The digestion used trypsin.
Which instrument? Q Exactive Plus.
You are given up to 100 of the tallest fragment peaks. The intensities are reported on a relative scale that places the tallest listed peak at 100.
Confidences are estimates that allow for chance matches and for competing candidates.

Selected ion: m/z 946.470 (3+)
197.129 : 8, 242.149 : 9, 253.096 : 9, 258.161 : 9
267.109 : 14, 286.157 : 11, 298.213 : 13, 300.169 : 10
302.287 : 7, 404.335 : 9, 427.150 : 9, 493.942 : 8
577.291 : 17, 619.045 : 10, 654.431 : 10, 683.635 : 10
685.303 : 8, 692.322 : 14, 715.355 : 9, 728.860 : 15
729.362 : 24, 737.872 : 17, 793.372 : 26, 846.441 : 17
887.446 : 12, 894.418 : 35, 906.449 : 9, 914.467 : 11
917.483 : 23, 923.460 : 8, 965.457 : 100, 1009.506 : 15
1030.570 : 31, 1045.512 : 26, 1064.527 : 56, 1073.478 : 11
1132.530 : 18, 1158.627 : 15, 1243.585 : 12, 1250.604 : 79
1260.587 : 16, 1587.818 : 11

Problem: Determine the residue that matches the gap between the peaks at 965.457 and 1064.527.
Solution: The spacing comes out at 99.070. That corresponds to valine (V), residue mass 99.068.

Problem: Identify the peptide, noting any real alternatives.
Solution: EHPIQQLALQDNSIWVATTDSSVER
Chance of being right: 99%
Competing matches: none close

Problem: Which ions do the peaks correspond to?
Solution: 577.291 is y5, 692.322 is y6, 793.372 is y7, 894.418 is y8, 965.457 is y9, 1064.527 is y10, 1250.604 is y11, 267.109 is b2, 846.441 is b7, 917.483 is b8, 1030.570 is b9, 1158.627 is b10, 737.872 is b13^2, 1587.818 is b14, 887.446 is b15^2, 715.355 is b6-H2O, 728.860 is b13-H2O^2, 729.362 is b13-NH3^2, 242.149 is int IQ, 258.161 is int WV-CO, 286.157 is int WV, 298.213 is int LAL, 300.169 is int IW